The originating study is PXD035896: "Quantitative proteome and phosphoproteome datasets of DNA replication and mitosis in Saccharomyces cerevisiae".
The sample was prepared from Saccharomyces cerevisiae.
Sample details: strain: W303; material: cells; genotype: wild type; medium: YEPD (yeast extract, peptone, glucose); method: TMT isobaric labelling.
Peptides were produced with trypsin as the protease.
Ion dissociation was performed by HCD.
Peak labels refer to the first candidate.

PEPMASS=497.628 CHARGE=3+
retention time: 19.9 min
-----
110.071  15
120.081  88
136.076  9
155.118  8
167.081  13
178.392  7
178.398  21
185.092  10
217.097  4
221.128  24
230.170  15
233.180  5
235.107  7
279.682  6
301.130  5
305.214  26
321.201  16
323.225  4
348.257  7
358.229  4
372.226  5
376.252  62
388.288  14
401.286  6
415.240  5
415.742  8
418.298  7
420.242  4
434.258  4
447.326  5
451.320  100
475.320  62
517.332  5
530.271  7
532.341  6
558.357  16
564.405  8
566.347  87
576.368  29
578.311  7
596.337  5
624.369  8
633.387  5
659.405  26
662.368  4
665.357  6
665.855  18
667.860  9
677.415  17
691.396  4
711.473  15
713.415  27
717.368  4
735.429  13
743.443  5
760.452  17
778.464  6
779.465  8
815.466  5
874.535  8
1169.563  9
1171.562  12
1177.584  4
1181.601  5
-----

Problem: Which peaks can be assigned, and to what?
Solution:
y1: 451.320
y2: 566.347
y3: 713.415
b1: 376.252
b2: 475.320
b3: 576.368
b4: 677.415
b5: 778.464
b3-H2O: 558.357
b4-H2O: 659.405
b5-H2O: 760.452
a1: 348.257
a2: 447.326
imm. F: 120.081
intact tag: 305.214

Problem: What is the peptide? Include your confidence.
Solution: (tmtpro)-AVTTTFDK(tmtpro), firm

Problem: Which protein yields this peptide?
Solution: 3-isopropylmalate dehydratase (LEU1, P07264), residues 767 to 774.

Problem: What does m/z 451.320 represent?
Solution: The peak at m/z 451.320 belongs to y1, i.e. the last residue (K), charge 1+.